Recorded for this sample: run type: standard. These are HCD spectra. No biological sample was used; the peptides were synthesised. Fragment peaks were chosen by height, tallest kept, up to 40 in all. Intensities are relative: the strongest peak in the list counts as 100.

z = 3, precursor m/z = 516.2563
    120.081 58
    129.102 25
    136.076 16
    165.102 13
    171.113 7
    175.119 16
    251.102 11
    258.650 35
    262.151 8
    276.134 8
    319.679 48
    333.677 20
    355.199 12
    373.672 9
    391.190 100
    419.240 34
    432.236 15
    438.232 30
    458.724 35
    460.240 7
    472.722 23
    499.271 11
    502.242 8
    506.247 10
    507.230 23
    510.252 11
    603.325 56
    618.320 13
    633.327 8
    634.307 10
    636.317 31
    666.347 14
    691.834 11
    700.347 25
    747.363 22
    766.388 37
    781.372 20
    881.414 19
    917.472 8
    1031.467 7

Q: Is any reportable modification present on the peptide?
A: Modifications to report: none.

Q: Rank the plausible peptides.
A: FQRPHDYSPPFR
Confidence: very high, 99%
Close rivals: -

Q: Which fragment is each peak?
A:
391.190	b6^2+
120.081	Imm-F
603.325	y5
766.388	y6
258.650	y4^2+
419.240	y3
636.317	y10^2+
700.347	y11^2+
507.230	b8-H2O^2+
472.722	b7^2+
781.372	b6
333.677	b5^2+
881.414	y7
175.119	y1
136.076	Imm-Y
432.236	b3
666.347	b5
510.252	precursor-H2O^3+
499.271	y4-NH3
691.834	y11-NH3^2+
251.102	int. YS
506.247	int. RPHD
276.134	b2
1031.467	b8